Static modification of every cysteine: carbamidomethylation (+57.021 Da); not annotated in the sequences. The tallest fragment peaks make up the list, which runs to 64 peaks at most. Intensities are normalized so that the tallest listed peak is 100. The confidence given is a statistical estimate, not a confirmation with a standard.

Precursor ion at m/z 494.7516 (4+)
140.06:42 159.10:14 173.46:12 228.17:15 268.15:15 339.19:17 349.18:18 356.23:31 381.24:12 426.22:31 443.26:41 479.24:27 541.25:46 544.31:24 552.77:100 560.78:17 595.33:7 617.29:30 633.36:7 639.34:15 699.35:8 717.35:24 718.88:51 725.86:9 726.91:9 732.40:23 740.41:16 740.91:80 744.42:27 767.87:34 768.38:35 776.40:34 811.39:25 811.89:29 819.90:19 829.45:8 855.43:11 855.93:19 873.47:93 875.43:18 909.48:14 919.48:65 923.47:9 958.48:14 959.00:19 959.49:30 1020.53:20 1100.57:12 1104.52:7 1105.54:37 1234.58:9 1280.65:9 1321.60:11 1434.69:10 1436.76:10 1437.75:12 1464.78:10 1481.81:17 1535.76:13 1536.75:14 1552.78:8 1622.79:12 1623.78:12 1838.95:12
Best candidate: IPQSTLSEFYPRDSAKH
Probability correct: 99%
Mods: none
Molecular formula: C88H134N24O28
Calculated mass: 1974.9799 Da
Mass error: -1.3 ppm
Bond coverage: 13 of 16
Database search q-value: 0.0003
Protein: V-type proton ATPase subunit B, brain isoform (Atp6v1b2, P62814)
Organism: Mus musculus
Order not fixed by the main ion series: I1-P2, L6-S7, Y10-P11
Ion assignments:
140.06 42 z_1
159.10 14 ?
173.46 12 ?
228.17 15 c_2
268.15 15 z_2
339.19 17 z_3
349.18 18 z_6++
356.23 31 c_3
381.24 12 ?
426.22 31 z_4
443.26 41 c_4
479.24 27 z_8++
541.25 46 z_5
544.31 24 c_5
552.77 100 z_9++
560.78 17 ?
595.33 7 ?
617.29 30 z_10++
633.36 7 ?
639.34 15 ?
699.35 8 ?
717.35 24 z_12++
718.88 51 c_12++
725.86 9 ?
726.91 9 ?
732.40 23 ?
740.41 16 ?
740.91 80 ?
744.42 27 c_7
767.87 34 z_13++
768.38 35 z_13++ M+1
776.40 34 c_13++
811.39 25 z_14++
811.89 29 z_14++ M+1
819.90 19 c_14++
829.45 8 ?
855.43 11 c_15++
855.93 19 c_15++ M+1
873.47 93 c_8
875.43 18 z_15++
909.48 14 ?
919.48 65 c_16++
923.47 9 ?
958.48 14 z_8+H
959.00 19 ?
959.49 30 ?
1020.53 20 c_9
1100.57 12 ?
1104.52 7 ?
1105.54 37 z_9+H
1234.58 9 z_10+H
1280.65 9 c_11
1321.60 11 ?
1434.69 10 ?
1436.76 10 c_12
1437.75 12 ?
1464.78 10 ?
1481.81 17 ?
1535.76 13 z_13+H
1536.75 14 z_13+H M+1
1552.78 8 ?
1622.79 12 z_14+H
1623.78 12 z_14+H M+1
1838.95 12 ?

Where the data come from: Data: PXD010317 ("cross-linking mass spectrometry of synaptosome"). The sample material stems from Mus musculus. Recorded for this sample: run type: fraction series; strain: C57BL/6; material: hippocampus; extract: synaptosome fraction; treatment: DSSO cross-linking; fraction: SCX fraction 17. Cleaved with trypsin. Acquired on LTQ Orbitrap Elite with ETD.